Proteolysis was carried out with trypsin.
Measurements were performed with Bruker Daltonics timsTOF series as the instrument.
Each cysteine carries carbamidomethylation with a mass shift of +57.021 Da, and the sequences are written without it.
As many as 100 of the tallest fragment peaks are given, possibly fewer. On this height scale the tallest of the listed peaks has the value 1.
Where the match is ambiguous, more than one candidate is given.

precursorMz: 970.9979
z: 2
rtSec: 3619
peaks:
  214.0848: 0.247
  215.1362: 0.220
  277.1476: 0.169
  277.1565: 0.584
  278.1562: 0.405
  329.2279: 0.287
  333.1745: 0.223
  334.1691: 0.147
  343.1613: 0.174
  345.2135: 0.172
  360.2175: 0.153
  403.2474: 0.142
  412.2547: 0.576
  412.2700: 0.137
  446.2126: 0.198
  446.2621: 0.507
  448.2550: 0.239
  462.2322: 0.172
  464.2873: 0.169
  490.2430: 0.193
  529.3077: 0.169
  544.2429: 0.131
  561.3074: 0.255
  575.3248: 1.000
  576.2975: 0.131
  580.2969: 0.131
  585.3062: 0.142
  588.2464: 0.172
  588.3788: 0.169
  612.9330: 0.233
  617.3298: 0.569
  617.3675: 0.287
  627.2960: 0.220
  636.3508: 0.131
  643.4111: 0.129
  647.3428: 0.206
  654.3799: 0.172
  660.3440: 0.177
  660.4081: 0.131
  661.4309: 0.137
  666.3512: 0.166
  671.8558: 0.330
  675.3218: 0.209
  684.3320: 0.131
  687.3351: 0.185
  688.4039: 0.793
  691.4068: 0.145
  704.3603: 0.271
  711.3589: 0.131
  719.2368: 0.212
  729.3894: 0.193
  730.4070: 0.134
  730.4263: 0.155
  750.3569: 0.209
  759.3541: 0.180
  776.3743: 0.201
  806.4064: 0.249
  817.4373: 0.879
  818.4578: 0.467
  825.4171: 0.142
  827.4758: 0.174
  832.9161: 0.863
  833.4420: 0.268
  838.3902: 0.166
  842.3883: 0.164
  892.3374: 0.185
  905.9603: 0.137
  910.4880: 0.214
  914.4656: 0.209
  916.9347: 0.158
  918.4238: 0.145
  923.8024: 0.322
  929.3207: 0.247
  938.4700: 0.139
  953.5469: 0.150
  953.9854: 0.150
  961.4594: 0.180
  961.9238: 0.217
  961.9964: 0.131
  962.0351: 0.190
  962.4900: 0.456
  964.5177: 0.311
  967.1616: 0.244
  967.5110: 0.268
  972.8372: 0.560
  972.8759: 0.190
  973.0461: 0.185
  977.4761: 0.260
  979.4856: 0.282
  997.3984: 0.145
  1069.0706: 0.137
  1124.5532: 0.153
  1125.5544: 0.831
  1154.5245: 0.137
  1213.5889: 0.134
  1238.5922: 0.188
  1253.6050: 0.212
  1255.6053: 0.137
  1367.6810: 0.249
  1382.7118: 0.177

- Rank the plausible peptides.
  IYLGQLECFSLGNLDAK
Certainty: high

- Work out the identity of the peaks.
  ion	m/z
b2	277.16
y3	333.17
internal-NLD	343.16
internal-LGQL	412.25
y4	446.26
internal-YLGQ	462.23
b5	575.32
y6	617.33
y11²⁺	627.30
a6	660.41
y12-NH3²⁺	675.32
b6	688.40
y7	730.41
y14²⁺	776.37
b7	817.44
y15²⁺	832.92
y16²⁺	914.47
prec-H2O²⁺	962.00
prec-NH3²⁺	962.49
y9	964.52
b8	977.48
b9	1124.55
y11	1253.61